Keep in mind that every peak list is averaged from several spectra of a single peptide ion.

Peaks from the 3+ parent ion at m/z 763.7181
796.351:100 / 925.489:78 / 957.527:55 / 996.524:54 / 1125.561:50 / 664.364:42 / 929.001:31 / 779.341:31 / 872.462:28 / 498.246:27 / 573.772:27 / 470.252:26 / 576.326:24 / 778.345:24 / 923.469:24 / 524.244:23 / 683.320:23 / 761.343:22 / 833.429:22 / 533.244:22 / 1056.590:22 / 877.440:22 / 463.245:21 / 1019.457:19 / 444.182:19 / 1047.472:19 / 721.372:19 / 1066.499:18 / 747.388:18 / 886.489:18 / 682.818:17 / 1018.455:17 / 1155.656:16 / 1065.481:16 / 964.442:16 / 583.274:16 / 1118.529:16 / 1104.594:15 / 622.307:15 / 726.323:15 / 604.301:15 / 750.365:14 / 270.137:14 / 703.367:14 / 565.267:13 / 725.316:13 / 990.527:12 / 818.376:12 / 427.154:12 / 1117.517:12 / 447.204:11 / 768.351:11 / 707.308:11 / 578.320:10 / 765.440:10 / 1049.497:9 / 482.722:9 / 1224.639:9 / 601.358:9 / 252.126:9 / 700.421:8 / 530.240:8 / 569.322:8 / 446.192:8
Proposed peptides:
1. QWEPPSAPATVEAYVSLQSTK: 99%
Residues whose order the peaks leave open: Q1-E3, P4-S6, P8-A9, Y14-S16, Q18-K21
Peak assignments: 252.126 internal PAT-H2O, 270.137 internal PAT, 427.154 b3-NH3+, 444.182 b3+, 463.245 y4+, 498.246 internal PATVE, 576.326 y5+, 604.301 y11-NH3++, 707.308 b6-H2O+, 725.316 b6+, 747.388 y14++, 768.351 a7+, 778.345 b7-H2O+, 796.351 b7+, 923.469 y18++, 925.489 y8+, 964.442 b9+, 996.524 y9+, 1047.472 b10-H2O+, 1065.481 b10+, 1066.499 b10+ 13C, 1125.561 y10+, 1224.639 y11+

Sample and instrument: The sample comes from Zea mays. The spectra were recorded with CID fragmentation.